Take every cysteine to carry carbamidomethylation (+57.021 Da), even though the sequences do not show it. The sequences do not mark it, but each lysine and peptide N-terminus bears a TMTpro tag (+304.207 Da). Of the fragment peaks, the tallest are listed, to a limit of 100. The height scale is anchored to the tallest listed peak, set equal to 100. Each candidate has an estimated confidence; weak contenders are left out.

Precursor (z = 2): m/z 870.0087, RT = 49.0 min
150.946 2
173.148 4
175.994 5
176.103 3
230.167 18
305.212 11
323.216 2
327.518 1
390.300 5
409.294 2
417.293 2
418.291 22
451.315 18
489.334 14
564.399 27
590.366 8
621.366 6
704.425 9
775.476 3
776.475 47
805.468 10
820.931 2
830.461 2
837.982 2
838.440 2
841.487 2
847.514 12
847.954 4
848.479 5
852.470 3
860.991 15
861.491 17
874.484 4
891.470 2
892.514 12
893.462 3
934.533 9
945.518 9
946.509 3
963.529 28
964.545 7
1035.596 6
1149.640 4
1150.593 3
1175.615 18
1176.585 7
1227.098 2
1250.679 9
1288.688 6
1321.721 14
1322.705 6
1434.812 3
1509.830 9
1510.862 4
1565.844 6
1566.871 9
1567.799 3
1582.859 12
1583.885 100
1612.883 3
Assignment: LATNTSAPDLK - confident
Modifications: only the fixed ones
Elemental formula: C64[13C]14H133N15[15N]4O24
Monoisotopic mass: 1738.0122 Da
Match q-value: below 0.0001
Source protein: Microtubule-associated protein 4 (MAP4, P27816)
Protein positions: 923-933
Taxon: Homo sapiens
Neutral mass: 1738.003 Da
Fragment matches: 776.475 -> y4, 963.529 -> b7, 564.399 -> y2, 418.291 -> b1, 451.315 -> y1, 1175.615 -> b9, 861.491 -> prec-NH3(2+), 860.991 -> prec-H2O(2+), 489.334 -> b2, 1321.721 -> y10, 892.514 -> b6, 847.514 -> y5, 305.212 -> whole tag, 805.468 -> b5, 704.425 -> b4, 934.533 -> y6, 1250.679 -> y9, 945.518 -> b7-H2O, 1288.688 -> b10, 1035.596 -> y7, 390.300 -> a1, 1149.640 -> y8, 874.484 -> b6-H2O, 946.509 -> b7-NH3

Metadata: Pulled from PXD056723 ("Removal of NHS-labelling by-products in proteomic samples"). The study's record names Homo sapiens and Bos taurus. The sample: strain: Expi293; material: cell line tryptic peptides; treatment: Tris quench. The peptides come from proteins digested with trypsin. MS2 spectra: HCD, acquired on Orbitrap Ascend.